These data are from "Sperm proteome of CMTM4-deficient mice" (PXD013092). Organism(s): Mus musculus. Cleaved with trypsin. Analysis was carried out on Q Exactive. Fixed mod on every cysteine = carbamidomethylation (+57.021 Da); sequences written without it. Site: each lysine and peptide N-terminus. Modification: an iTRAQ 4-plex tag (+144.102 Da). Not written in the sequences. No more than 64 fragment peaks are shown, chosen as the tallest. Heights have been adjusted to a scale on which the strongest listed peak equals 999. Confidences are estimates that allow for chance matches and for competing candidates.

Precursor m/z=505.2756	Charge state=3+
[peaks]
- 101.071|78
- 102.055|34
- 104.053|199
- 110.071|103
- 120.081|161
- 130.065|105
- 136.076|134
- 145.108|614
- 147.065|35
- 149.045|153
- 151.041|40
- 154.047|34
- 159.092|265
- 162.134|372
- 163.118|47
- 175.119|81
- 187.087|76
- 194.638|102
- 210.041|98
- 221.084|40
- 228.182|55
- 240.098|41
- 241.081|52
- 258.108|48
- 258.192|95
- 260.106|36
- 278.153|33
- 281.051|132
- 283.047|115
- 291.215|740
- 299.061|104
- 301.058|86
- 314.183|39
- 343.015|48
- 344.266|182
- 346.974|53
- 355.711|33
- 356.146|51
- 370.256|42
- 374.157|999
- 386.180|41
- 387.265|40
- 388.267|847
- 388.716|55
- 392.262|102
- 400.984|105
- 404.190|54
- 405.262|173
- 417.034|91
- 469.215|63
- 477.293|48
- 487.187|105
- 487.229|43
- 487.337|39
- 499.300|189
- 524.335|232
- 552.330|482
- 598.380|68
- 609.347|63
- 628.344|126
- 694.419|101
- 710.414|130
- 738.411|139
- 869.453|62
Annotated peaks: y1 +K (291.215), y2 +P (388.267), y2²⁺ (194.638), b1 +L (258.192), b2 +F (405.262), b3 +F (552.330), b4 +W (738.411), b5 +M (869.453), y2-H2O (370.256), y3-H2O (499.300), y4-NH3 (628.344), y4-H2O²⁺ (314.183), a3 (524.335), a4 (710.414), int. QE-H2O (240.098), int. QE (258.108), int. MQ (260.106), immonium Q (101.071), immonium E (102.055), immonium M (104.053), immonium F (120.081), immonium W (159.092), whole tag (145.108)
Suggested sequence: LFFWMQEPK, probability 0.99
Chemical formula: C69[13C]6H108N14[15N]2O15S | Calculated mass: 1512.8043 Da | Observed mass: 1512.805 Da | Residues whose order the peaks leave open: Q6-E7